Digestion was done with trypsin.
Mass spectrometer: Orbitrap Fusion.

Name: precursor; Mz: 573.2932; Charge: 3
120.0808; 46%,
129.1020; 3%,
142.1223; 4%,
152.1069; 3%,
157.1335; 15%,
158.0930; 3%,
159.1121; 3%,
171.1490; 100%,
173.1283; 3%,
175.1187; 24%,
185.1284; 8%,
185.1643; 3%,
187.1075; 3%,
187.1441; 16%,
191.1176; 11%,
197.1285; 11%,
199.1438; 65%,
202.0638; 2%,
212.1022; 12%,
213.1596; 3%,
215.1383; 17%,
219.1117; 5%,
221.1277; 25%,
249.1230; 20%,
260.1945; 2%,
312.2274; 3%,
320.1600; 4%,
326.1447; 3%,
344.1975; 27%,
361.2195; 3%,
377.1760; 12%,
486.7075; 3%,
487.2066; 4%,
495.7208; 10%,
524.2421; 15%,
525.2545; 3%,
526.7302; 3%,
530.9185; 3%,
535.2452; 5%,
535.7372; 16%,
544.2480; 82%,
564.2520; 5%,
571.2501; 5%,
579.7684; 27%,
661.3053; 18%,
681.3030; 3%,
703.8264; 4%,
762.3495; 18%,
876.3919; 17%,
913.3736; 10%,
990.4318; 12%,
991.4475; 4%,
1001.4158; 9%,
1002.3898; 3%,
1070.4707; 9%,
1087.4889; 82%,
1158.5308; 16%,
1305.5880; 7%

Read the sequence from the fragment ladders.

The precursor at m/z 573.2932 with charge 3+ has a neutral mass of 1716.858 Da.

y series from the C-terminal end, starting value H2O + H+ (19.018):
y1 175.1187: +156.1009 = R
y3 377.1760: +202.0573 = a gap that fits D + S (order open)
y4 524.2421: +147.0661 = F
y5 661.3053: +137.0632 = H
y6 762.3495: +101.0442 = T
y7 876.3919: +114.0424 = N
y8 990.4318: +114.0399 = N
y9 1087.4889: +97.0571 = P
y10 1158.5308: +71.0419 = A
y11 1305.5880: +147.0572 = F
Last y ion to whole peptide (MH+): 412.28 = an open gap

Starting from a proton (1.007), the b series reads from the N-terminus:
b2 199.1438: +198.1365 = maybe V + V
b3 312.2274: +113.0836 = L/I

Between the cleavages of b 312.2274 and y 1305.5880, by the precursor mass: 101.06 = T

That gives <198.1365>LTFAPNNTHF<202.0573>R; these steps do not settle the rest. Any L could be I.

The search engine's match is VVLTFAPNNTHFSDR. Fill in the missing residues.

The gap of 198.1365 is VV, calculated 198.137.
The gap of 202.0573 is SD, calculated 202.059.
Its calculated mass is 1716.858 Da, and the precursor gives 1716.858.

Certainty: firm, 99%
Fragment matches: 175.1187 = y1; 377.1760 = y3; 524.2421 = y4; 661.3053 = y5; 762.3495 = y6; 876.3919 = y7; 990.4318 = y8; 495.7208 = y8²⁺; 1087.4889 = y9; 544.2480 = y9²⁺; 1158.5308 = y10; 579.7684 = y10²⁺; 1305.5880 = y11; 703.8264 = y12²⁺; 199.1438 = b2; 312.2274 = b3; 158.0930 = y1-NH3; 487.2066 = y8-NH3²⁺; 1070.4707 = y9-NH3; 535.2452 = y9-H2O²⁺; 535.7372 = y9-NH3²⁺; 571.2501 = y10-NH3²⁺; 171.1490 = a2; 185.1643 = int(VL-CO); 187.1441 = int(LT-CO); 191.1176 = int(FA-CO); 197.1285 = int(LT-H2O); 212.1022 = int(PN); 213.1596 = int(VL); 215.1383 = int(LT); 219.1117 = int(FA); 221.1277 = int(TF-CO); 249.1230 = int(TF); 320.1600 = int(TFA); 326.1447 = int(PNN); 564.2520 = int(PNNTH); 120.0808 = F immonium